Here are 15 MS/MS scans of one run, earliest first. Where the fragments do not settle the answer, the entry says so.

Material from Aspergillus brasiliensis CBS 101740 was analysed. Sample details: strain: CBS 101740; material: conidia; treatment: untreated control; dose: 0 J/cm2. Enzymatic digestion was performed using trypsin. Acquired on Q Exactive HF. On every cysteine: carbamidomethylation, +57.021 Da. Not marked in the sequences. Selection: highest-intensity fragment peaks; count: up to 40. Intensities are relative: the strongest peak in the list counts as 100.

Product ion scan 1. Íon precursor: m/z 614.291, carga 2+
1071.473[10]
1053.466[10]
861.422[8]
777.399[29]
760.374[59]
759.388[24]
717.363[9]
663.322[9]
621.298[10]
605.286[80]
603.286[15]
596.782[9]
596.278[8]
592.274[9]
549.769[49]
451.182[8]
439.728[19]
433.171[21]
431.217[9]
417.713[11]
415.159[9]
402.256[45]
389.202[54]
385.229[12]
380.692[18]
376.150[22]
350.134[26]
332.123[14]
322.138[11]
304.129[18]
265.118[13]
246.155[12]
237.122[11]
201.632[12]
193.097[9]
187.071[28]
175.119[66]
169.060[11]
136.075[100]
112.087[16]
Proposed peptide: EGYTPYDARR
Estimated confidence: 99%
Species: Aspergillus brasiliensis
Fragment annotation: y1 175.119, y3 402.256, y6 777.399, y6++ 389.202, y7++ 439.728, y9++ 549.769, b2 187.071, b3 350.134, b4 451.182, b9 1053.466, y3-NH3 385.229, y5-NH3 663.322, y6-H2O 759.388, y6-NH3 760.374, y6-NH3++ 380.692, y7-NH3 861.422, y7-NH3++ 431.217, b2-H2O 169.060, b3-H2O 332.123, b4-H2O 433.171, a3 322.138, precursor-H2O++ 605.286, int YT-CO 237.122, int YT 265.118, int PYD 376.150, int PYDAR 603.286, imm. R-NH3 112.087, imm. Y 136.075

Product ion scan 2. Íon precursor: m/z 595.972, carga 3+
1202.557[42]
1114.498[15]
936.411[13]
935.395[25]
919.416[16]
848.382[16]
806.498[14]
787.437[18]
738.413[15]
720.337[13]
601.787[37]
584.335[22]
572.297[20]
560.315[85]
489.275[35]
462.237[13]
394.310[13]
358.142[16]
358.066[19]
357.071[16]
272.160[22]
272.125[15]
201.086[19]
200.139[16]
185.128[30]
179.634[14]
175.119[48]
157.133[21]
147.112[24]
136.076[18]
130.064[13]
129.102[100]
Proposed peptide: KAIAEAPGLDDKDWEK
Estimated confidence: 90%
Species: Aspergillus brasiliensis
Fragment annotation: y1 147.112, y3 462.237, y7 935.395, y10 1202.557, y10++ 601.787, b2 200.139, b6 584.335, b8 738.413, y1-H2O 129.102, int AEA 272.125

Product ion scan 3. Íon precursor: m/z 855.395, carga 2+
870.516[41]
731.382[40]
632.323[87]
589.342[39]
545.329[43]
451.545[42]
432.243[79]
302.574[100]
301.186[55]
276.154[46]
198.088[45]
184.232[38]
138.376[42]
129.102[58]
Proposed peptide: GTGLM[Oxidation]SGNNMVAEGVEK
Estimated confidence: 65%
Runners-up: GTGLMSGNNM[Oxidation]VAEGVEK - 25%
Positional isomers that this scan does not fully resolve.
Species: Aspergillus brasiliensis
Fragment annotation for the first candidate: y2 276.154, y4 432.243, y6 632.323, y7 731.382, y1-H2O 129.102, b3-H2O 198.088

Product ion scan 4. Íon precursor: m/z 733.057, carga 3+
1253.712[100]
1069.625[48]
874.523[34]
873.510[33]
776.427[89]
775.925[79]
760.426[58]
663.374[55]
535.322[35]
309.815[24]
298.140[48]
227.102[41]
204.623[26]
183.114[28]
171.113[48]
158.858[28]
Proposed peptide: AVLDM[Oxidation]TPEAPSPVITIRENK
Estimated confidence: 90%
Species: Aspergillus brasiliensis
Fragment annotation: y6 760.426, y7 873.510, y9 1069.625, y9++ 535.322, y11 1253.712, y14++ 775.925, b2 171.113, int PE 227.102, int PEA 298.140, y14++ isotope 776.427

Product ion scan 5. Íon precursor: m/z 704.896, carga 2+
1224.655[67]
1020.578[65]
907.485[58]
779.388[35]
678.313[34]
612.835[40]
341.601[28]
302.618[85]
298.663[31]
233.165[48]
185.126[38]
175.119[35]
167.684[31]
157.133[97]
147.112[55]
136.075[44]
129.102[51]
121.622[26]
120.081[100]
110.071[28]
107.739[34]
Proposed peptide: AIGFIKENLFEK
Estimated confidence: 90%
Species: Aspergillus brasiliensis
Fragment annotation: y1 147.112, y6 779.388, y7 907.485, y8 1020.578, y10 1224.655, y10++ 612.835, b2 185.126, y1-H2O 129.102, a2 157.133, imm. F 120.081

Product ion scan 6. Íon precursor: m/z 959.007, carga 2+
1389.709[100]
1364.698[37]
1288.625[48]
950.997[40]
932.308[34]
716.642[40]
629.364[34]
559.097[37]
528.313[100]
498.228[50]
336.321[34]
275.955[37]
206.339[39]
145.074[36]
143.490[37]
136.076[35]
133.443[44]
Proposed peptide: [Acetyl]-SRPDITLYTAQTPNGIK
Estimated confidence: 60%
Fragment annotation: y5 528.313, y6 629.364, b4 498.228, b12 1389.709, imm. Y 136.076

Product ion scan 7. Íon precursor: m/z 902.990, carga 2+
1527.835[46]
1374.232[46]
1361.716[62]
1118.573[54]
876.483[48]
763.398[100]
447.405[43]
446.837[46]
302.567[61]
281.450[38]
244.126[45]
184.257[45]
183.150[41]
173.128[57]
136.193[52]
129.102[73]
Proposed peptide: SLDKGSVELLGPYGLEK
Estimated confidence: 60%
Fragment annotation: y7 763.398, y8 876.483, y13 1361.716, y1-H2O 129.102, a2 173.128

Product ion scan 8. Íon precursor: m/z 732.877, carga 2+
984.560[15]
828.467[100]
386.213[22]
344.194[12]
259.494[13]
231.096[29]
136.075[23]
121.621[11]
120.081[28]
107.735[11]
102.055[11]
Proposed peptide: TEYSGVPFVVPGGR
Estimated confidence: 90%
Species: Aspergillus brasiliensis
Fragment annotation: y4 386.213, y8 828.467, y10 984.560, b2 231.096, int VPF 344.194, imm. E 102.055, imm. F 120.081, imm. Y 136.075

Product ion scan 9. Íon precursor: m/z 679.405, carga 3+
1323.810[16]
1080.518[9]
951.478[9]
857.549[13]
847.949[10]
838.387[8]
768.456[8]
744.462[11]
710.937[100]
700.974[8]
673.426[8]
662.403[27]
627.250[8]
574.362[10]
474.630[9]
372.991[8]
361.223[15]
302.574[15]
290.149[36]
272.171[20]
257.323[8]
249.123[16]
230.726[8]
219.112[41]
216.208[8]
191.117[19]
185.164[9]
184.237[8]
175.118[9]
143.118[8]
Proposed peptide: FAAVINPPQAGILAVGTIRK
Estimated confidence: 90%
Species: Aspergillus brasiliensis
Fragment annotation: y5 574.362, y6 673.426, y7 744.462, y8 857.549, y13 1323.810, y13++ 662.403, y14++ 710.937, b2 219.112, b3 290.149, a2 191.117

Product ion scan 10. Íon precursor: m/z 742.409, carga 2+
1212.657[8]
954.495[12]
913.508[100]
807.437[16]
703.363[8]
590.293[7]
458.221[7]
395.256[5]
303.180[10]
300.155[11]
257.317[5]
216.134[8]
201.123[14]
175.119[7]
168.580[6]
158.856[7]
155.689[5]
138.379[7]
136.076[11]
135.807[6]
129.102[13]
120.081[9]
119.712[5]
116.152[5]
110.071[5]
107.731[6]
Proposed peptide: ASLGEIPILASEQR
Estimated confidence: 99%
Species: Aspergillus brasiliensis
Fragment annotation: y1 175.119, y2 303.180, y5 590.293, y6 703.363, y8 913.508, y11 1212.657, b5 458.221, int SL 201.123, int LGE 300.155

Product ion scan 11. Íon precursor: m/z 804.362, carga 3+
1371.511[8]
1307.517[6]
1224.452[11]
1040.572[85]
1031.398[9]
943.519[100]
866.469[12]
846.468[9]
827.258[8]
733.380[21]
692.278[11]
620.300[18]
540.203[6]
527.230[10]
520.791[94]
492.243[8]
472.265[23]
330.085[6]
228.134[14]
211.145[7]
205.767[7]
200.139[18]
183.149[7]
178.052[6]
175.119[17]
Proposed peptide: HMLGMGAEYSEM[Oxidation]DLPLTESGAR
Estimated confidence: 15%
Runners-up: HM[Oxidation]LGMGAEYSEMDPLLTESGAR - 15%; HMLGM[Oxidation]GAEYSEMDLPLTESGAR - 15%; HM[Oxidation]LGMGAEYSEMDLPLTESGAR - 15%
Fragment annotation for the first candidate: y1 175.119, y6 620.300, y7 733.380, y9 943.519, y9++ 472.265

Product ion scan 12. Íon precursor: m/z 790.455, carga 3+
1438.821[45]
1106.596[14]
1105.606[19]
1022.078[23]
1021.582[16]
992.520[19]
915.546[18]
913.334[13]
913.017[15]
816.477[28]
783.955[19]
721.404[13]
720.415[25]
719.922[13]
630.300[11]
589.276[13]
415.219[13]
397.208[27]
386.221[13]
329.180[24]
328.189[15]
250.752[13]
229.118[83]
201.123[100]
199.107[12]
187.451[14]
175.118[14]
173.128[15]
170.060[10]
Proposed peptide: DIVSIQFKPGQQLVSQDLLLK
Estimated confidence: 90%
Species: Aspergillus brasiliensis
Fragment annotation: y7 816.477, y8 915.546, y13 1438.821, y13++ 719.922, y14++ 783.955, y18++ 1021.582, b2 229.118, b3 328.189, b4 415.219, y16-NH3++ 913.017, b4-H2O 397.208, a2 201.123, int SIQ 329.180, y18++ isotope 1022.078

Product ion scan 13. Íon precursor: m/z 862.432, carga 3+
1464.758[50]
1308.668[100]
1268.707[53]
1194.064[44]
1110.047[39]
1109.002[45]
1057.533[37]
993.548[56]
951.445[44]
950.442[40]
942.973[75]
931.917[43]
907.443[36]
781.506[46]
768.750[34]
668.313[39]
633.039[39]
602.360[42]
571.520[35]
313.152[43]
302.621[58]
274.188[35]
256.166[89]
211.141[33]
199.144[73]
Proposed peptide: VVGLNSMASDFGVTVDYLDRDLAK
Estimated confidence: 90%
Species: Aspergillus brasiliensis
Fragment annotation: y5 602.360, y8 993.548, y11 1308.668, y13 1464.758, y16++ 907.443, y17++ 942.973, y22++ 1194.064, b2 199.144, b3 256.166

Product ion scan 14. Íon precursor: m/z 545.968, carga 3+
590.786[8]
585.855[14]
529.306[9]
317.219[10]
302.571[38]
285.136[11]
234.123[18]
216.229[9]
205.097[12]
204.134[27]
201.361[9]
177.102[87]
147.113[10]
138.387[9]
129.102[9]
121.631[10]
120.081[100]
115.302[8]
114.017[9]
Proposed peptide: GFNFLFHLETLIGK
Estimated confidence: 90%
Species: Aspergillus brasiliensis
Fragment annotation: y1 147.113, y2 204.134, y3 317.219, y9++ 529.306, y10++ 585.855, b2 205.097, y1-H2O 129.102, a2 177.102, int FH 285.136, imm. F 120.081

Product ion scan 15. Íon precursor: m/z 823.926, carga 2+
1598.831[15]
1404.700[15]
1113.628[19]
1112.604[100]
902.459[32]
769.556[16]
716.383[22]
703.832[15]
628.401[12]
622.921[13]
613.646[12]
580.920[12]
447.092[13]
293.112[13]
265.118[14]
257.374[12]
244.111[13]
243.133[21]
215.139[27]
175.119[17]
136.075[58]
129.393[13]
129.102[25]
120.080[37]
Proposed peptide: ELYEPLWDELLAR
Estimated confidence: 90%
Species: Aspergillus brasiliensis
Fragment annotation: y1 175.119, y6 716.383, y7 902.459, y9 1112.604, y11 1404.700, b2 243.133, a2 215.139, int YE-CO 265.118, int YE 293.112, imm. Y 136.075